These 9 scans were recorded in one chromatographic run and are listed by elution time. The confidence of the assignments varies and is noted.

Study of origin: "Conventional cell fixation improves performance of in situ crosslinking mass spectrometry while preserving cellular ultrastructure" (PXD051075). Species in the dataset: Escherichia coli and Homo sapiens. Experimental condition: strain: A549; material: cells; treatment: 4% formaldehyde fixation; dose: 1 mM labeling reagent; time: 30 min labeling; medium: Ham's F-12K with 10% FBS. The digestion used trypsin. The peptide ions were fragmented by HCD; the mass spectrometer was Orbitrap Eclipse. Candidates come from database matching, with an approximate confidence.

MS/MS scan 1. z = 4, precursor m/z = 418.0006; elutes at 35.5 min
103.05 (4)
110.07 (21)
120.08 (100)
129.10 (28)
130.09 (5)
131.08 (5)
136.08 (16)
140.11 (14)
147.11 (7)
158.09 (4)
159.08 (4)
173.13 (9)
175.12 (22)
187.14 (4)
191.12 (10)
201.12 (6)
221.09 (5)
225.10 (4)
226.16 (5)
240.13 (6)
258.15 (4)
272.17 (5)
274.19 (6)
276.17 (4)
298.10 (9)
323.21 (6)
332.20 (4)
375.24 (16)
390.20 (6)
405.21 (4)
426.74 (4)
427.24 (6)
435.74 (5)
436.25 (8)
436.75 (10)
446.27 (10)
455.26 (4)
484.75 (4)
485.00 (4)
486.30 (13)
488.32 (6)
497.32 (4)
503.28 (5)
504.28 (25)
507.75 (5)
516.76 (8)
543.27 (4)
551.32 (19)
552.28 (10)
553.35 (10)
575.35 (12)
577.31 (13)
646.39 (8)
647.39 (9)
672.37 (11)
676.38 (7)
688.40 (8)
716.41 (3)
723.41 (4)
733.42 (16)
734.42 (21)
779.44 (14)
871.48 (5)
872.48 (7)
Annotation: y1 at 175.12, y9^2+ at 551.32, y6 at 779.44, y4 at 553.35, a2 at 173.13, b7-H2O at 647.39, b2 at 201.12, y2 at 272.17, y1-NH3 at 158.09
Proposed sequence: LSAKPAPPKPEPK[+56.0262]PR, speculative

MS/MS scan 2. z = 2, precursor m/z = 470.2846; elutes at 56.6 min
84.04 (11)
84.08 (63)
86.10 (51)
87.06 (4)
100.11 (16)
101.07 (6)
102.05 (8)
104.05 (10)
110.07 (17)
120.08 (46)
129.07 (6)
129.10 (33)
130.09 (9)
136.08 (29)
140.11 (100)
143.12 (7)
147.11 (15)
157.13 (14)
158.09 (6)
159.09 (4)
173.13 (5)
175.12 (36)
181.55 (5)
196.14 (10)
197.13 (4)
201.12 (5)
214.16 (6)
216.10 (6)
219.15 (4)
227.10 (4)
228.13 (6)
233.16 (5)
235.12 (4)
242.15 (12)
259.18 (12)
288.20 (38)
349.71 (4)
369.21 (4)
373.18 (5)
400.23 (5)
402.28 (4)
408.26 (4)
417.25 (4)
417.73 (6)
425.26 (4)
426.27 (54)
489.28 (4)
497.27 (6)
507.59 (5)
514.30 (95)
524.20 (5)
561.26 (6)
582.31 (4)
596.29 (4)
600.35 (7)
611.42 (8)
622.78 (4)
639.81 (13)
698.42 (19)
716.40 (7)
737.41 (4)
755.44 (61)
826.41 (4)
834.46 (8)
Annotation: y4 at 514.30, y6 at 755.44, b3 at 426.27, imm L/I at 86.10, y2 at 288.20, y1 at 175.12, y5 at 698.42, a1 at 157.13, b2 at 242.15, imm E-H2O at 84.04, imm E at 102.05, y4-NH3 at 497.27, a2 at 214.16, y1-NH3 at 158.09, y5^2+ at 349.71, y3 at 417.25, internal-PE at 227.10, b3-H2O at 408.26
Proposed sequence: K[+56.0262]GK[+56.0262]PELR, fair; alternatively [+56.0262]-KGK[+56.0262]PELR, speculative
The doubt is over which residue is modified.

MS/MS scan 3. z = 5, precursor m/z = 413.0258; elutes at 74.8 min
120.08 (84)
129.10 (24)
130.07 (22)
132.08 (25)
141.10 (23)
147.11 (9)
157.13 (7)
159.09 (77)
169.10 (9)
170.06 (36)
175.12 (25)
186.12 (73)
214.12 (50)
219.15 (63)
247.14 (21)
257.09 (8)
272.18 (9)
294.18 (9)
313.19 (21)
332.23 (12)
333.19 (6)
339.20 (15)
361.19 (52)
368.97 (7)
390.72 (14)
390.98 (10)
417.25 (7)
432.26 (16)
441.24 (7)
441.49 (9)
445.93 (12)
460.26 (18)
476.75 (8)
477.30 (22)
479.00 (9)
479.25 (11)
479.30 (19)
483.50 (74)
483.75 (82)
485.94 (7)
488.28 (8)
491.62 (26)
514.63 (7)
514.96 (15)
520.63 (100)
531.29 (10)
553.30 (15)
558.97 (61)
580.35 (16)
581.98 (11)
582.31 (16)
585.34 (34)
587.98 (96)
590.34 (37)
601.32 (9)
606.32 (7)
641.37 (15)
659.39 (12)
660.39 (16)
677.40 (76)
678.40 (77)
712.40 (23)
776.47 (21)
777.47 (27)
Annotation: y13^3+ at 520.63, y15^3+ at 587.98, imm W at 159.09, y14^3+ at 558.97, y10^2+ at 590.34, y5 at 585.34, y12^3+ at 491.62, y1 at 175.12, y8^2+ at 477.30, y11^3+ at 445.93, y11-H2O^2+ at 659.39, a2 at 272.18, y4 at 488.28, y3 at 417.25
Proposed sequence: LWSN[+0.9840]SHRPELVRPALER, good

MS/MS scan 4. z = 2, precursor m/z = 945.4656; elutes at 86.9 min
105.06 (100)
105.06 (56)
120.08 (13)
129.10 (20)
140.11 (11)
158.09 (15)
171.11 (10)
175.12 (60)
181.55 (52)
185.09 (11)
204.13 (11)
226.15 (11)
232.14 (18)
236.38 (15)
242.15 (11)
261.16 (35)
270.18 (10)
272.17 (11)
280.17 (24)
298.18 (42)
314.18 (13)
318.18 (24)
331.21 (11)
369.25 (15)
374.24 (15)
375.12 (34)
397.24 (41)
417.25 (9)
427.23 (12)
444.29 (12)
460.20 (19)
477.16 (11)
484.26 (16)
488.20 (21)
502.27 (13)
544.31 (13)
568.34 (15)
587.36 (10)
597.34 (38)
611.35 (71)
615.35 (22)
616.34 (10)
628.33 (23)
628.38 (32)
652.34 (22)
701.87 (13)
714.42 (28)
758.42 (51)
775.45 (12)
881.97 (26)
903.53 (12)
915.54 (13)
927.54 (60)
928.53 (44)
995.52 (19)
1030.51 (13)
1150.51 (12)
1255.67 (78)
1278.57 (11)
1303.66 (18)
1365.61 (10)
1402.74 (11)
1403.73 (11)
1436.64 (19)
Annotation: y12 at 1255.67, y14^2+ at 758.42, y3 at 261.16, b4 at 375.12, y12^2+ at 628.33, b5 at 488.20, y1-H2O at 129.10, a5 at 460.20, y4 at 374.24, y13^2+ at 701.87, y10 at 1030.51, imm F at 120.08, internal-K[+56.0262]GNA at 427.23, internal-AIG at 242.15, y2 at 204.13, y13 13C at 1403.73, y13 at 1402.74, y7 at 616.34
Proposed sequence: SGDDLFPKDDK[+56.0262]GNAIGGK, speculative; alternatively SGDDLFPK[+56.0262]DDKGNAIGGK, speculative
The doubt is over which residue is modified.

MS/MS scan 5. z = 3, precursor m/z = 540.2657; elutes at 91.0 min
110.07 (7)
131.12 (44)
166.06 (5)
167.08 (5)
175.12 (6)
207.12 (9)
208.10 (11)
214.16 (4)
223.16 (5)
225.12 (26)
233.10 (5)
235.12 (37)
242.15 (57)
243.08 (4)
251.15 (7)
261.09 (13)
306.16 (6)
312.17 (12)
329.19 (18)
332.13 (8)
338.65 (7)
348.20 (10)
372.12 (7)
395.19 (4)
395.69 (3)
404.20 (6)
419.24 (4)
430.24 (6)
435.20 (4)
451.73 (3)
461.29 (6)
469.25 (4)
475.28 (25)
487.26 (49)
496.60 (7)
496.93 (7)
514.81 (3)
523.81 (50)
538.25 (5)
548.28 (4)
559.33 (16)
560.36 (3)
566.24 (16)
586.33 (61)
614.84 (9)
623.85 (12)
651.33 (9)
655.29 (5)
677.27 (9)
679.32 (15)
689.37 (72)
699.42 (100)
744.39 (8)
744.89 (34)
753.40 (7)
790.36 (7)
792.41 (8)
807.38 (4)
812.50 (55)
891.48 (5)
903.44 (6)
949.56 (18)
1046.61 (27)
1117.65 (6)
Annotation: none
Proposed sequence: unknown

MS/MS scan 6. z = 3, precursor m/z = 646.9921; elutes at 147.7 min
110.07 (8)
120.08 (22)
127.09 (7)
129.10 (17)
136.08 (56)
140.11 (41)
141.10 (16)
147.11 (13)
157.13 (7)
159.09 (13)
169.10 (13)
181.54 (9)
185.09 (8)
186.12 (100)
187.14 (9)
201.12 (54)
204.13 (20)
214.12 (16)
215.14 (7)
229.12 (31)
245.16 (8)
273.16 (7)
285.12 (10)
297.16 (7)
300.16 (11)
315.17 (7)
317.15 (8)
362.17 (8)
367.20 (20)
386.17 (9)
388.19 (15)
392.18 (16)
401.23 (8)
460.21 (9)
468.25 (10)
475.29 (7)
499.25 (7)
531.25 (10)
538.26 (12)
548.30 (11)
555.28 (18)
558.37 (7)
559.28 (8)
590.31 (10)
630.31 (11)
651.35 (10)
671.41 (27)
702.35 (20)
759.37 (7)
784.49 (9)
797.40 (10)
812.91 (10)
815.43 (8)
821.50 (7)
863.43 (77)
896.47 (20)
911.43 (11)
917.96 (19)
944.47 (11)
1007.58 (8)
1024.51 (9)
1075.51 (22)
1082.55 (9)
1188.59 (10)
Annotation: a2 at 186.12, y14^2+ at 863.43, imm Y at 136.08, internal-VT at 201.12, y9 at 1075.51, imm F at 120.08, y3 at 367.20, y6 at 702.35, y2 at 204.13, y5 at 555.28, y1-H2O at 129.10, b2 at 214.12, y1 at 147.11, y9^2+ at 538.26, internal-K[+56.0262]D at 300.16, y8 at 944.47, y13^2+ at 812.91, y4 at 468.25, y10 at 1188.59, y7 at 815.43, imm H at 110.07, b3 at 315.17, b3-H2O at 297.16
Proposed sequence: NVTK[+56.0262]DHIMEIFSTYGK, good

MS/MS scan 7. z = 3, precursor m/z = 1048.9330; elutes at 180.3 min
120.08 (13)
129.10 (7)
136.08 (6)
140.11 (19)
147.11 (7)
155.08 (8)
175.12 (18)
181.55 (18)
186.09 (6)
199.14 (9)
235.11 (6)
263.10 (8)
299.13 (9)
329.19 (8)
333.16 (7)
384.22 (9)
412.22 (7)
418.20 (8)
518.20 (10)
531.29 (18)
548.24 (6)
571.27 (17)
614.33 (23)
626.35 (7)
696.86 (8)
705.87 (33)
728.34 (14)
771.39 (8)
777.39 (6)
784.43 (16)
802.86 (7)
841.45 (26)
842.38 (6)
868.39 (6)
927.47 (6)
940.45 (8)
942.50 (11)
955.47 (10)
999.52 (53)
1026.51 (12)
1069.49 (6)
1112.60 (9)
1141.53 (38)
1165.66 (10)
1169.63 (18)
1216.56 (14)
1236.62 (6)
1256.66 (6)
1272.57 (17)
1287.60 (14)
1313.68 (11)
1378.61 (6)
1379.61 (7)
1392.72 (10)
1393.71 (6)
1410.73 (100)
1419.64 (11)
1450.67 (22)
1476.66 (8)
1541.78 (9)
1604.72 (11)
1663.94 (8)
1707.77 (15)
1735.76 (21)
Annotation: y11 at 1165.66, b2 at 199.14, y17 at 1663.94, y1-H2O at 129.10, y1 at 147.11, b11-H2O^2+ at 626.35
Proposed sequence: VVLKSK[+56.0262]DDQVTVIGAGVTLHEALAAAELLK, speculative; alternatively VVLK[+56.0262]SKDDQVTVIGAGVTLHEALAAAELLK, speculative
The doubt is over which residue is modified.

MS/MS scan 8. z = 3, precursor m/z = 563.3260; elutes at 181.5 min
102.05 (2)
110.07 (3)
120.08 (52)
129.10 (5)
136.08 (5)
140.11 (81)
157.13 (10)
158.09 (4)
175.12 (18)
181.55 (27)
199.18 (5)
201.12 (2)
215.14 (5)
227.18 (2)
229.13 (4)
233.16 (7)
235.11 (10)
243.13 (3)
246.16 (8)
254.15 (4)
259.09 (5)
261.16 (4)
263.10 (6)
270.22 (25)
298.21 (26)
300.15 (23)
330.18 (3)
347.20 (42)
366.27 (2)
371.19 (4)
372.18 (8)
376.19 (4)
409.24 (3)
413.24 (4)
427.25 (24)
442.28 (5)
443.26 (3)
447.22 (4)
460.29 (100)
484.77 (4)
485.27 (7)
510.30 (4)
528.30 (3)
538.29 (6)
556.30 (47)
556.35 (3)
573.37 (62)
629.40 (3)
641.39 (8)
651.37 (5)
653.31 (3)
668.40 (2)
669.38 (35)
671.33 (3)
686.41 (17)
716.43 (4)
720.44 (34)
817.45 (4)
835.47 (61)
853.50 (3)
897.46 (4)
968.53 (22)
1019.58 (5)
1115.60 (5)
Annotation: y4 at 460.29, y5 at 573.37, y7 at 835.47, imm F at 120.08, b4 at 556.30, y3 at 347.20, b5 at 669.38, y6 at 720.44, b2 at 298.21, a2 at 270.22, b3 at 427.25, internal-K[+56.0262]D at 300.15, b7 at 968.53, y1 at 175.12, internal-DF-CO at 235.11, a1 at 157.13, a5 at 641.39, y2 at 246.16, internal-IEE at 372.18, internal-FL-CO at 233.16, b4-H2O at 538.29, internal-DF at 263.10, b8 at 1115.60, y8 at 1019.58, internal-EE at 259.09, b5-H2O at 651.37, internal-LL-CO at 199.18, internal-LT at 215.14, y4-H2O at 442.28, b7^2+ at 484.77, y8^2+ at 510.30, y7-H2O at 817.45, y1-NH3 at 158.09, internal-FL at 261.16, internal-IK[+56.0262]D at 413.24, internal-DFL at 376.19, internal-K[+56.0262]DF at 447.22, y2-NH3 at 229.13, y3-NH3 at 330.18, b6 at 853.50, y4-NH3 at 443.26, a4 at 528.30, internal-IE at 243.13, y5-NH3 at 556.35, b3-H2O at 409.24, imm E at 102.05, internal-LL at 227.18
Proposed sequence: K[+56.0262]IEEIK[+56.0262]DFLLTAR, tentative; alternatively [+56.0262]-KIEEIK[+56.0262]DFLLTAR, speculative
The doubt is over which residue is modified.

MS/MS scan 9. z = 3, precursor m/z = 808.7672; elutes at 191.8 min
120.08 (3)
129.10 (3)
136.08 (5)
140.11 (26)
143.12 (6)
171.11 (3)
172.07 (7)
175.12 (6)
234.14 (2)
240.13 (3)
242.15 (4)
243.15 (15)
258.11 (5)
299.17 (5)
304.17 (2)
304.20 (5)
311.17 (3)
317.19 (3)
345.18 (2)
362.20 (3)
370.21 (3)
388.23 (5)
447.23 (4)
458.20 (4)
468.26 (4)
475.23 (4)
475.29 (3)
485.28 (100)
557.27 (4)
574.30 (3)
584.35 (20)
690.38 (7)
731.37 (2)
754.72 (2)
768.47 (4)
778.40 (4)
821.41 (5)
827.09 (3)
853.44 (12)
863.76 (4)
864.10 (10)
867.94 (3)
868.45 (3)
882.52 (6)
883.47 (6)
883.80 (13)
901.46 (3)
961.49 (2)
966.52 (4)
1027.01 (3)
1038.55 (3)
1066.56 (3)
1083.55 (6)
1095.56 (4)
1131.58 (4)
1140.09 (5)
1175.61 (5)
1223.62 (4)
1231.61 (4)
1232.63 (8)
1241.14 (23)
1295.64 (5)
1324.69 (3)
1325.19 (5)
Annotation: y1 at 175.12, a2 at 304.20, y5-NH3 at 557.27, b3 at 447.23, y9 at 1066.56, imm F at 120.08, y5 at 574.30, y19-NH3^2+ at 1038.55
Proposed sequence: K[+56.0262]FDVNTSAVQVLIEHIGNLDR, tentative